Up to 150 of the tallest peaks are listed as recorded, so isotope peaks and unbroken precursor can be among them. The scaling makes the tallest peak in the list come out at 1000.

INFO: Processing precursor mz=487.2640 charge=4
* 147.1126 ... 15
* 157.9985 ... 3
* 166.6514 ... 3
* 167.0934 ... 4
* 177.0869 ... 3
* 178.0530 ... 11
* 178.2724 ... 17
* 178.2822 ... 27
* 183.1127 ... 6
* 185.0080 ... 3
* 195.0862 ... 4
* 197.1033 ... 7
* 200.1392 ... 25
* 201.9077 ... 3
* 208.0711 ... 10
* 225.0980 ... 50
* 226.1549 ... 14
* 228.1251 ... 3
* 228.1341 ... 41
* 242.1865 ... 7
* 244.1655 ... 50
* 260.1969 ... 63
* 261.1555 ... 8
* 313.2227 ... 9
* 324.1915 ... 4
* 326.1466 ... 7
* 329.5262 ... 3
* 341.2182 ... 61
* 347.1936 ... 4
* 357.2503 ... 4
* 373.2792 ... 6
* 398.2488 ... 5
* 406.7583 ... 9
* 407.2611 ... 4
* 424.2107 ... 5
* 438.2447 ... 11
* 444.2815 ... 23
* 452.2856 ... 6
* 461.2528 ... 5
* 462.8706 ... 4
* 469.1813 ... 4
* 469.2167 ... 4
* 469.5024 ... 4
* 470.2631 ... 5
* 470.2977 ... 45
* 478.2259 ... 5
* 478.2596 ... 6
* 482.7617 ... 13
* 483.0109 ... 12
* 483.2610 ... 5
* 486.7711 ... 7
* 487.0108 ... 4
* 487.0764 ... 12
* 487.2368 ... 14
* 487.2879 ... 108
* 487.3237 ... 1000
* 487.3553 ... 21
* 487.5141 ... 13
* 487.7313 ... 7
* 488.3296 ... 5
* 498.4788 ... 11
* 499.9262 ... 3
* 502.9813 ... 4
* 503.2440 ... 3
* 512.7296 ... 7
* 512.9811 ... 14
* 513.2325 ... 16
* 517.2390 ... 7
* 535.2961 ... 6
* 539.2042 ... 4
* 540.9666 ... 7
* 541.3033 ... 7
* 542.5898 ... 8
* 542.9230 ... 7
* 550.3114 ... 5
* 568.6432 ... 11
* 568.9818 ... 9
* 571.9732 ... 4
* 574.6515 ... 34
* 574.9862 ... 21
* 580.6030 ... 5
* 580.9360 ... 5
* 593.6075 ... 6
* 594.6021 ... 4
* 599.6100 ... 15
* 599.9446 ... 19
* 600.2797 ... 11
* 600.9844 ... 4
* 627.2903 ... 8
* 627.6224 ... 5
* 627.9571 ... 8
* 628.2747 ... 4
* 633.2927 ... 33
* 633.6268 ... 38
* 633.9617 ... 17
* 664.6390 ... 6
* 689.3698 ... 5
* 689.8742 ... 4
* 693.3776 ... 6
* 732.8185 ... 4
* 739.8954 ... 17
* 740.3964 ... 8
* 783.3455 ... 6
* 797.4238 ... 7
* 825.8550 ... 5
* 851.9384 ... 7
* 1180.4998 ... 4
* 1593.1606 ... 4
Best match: SHTHRLDASENRLGKPK (90%)
Mods: none
Calculated monoisotopic mass: 1945.0242 Da
Precursor mass error: +1.4 ppm
Matched intensity: 12%
Bonds covered: 7 of 16
Protein match: AF4/FMR2 family member 1 (AFF1, P51825)
Position in protein: 75-91
Protein's organism: Homo sapiens
Measured neutral mass: 1945.027 Da
Order not shown by the fragments: S1-H2, H4-D7, A8-S9, N11-K15
Peak assignments: 225.0980 b2; 244.1655 y2; 574.6515 y15+++; 574.9862 y15+++ isotope; 147.1126 y1; 226.1549 y2-H2O; 482.7617 prec-H2O++++; 483.0109 prec-NH3++++; 406.7583 y7++; 540.9666 y14+++; 541.3033 y14+++ isotope; 197.1033 a2; 851.9384 b15++; 326.1466 b3; 398.2488 y7-NH3++; 483.2610 prec-NH3++++ isotope; 550.3114 y10++; 424.2107 b7++; 407.2611 y7++ isotope; 503.2440 b9++

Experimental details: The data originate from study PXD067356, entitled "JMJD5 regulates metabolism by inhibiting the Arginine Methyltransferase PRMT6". Organisms in this study: Homo sapiens and Mus musculus. Experimental condition: genotype: JMJD5 wild type. Protease: trypsin. The instrument in this experiment was Orbitrap Fusion Lumos; ions were fragmented by HCD.